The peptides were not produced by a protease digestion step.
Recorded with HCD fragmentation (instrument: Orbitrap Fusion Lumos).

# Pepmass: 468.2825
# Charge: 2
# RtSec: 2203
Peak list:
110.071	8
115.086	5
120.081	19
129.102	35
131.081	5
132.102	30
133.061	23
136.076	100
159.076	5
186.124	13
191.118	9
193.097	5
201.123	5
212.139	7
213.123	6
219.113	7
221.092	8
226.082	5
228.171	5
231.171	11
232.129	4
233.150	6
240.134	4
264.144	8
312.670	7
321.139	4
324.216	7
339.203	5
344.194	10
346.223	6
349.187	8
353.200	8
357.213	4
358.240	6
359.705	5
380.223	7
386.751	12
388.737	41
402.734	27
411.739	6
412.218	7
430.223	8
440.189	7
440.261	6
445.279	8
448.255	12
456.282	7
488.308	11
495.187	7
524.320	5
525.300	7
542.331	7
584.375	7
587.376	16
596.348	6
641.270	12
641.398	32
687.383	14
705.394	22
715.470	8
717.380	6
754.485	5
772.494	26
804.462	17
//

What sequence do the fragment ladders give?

Neutral precursor mass: 934.550 Da, from m/z 468.2825 at charge 2+.

In the y series, reading runs from the C-terminus and begins at water plus a proton (19.018):
y1 132.102: +113.084 = L/I
y2 231.171: +99.069 = V
y4 488.308: +257.137 = a gap consistent with E + K, or R + T
y5 587.376: +99.068 = V
y6 715.470: +128.094 = K
y7 772.494: +57.024 = G
What is left from the last y ion to MH+: 163.06 = Y

b-ion series, N-terminus onward, starting at 1.007 (a proton):
b2 221.092: +220.085 = a gap consistent with G + Y
b3 349.187: +128.095 = K
b4 448.255: +99.068 = V
b6 705.394: +257.139 = a gap consistent with E + K, or R + T
b7 804.462: +99.068 = V
Delta mass, final b ion to full peptide (MH+ minus water): 113.09 = L/I

Sequence with mass gaps: YGKV{257.139}VL. Mass does not tell L from I, so L stands for either.

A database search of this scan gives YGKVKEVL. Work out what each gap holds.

KE weighs 257.138, for the gap of 257.139.
Calculated mass 934.549 Da; observed 934.550 Da.

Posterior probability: 99%
Identified fragments: 136.076 is Imm-Y, 132.102 is y1, 402.734 is b7++, 772.494 is y7, 705.394 is b6, 804.462 is b7, 587.376 is y5, 687.383 is b6-H2O, 186.124 is int. GK, 386.751 is y7++, 448.255 is b4, 231.171 is y2, 488.308 is y4, 344.194 is b6-H2O++, 349.187 is b3, 353.200 is b6++, 715.470 is y6, 221.092 is b2, 456.282 is int. VKEV, 358.240 is y6++, 193.097 is a2, 339.203 is int. VKE-H2O, 228.171 is int. KV, 754.485 is y7-H2O, 357.213 is int. VKE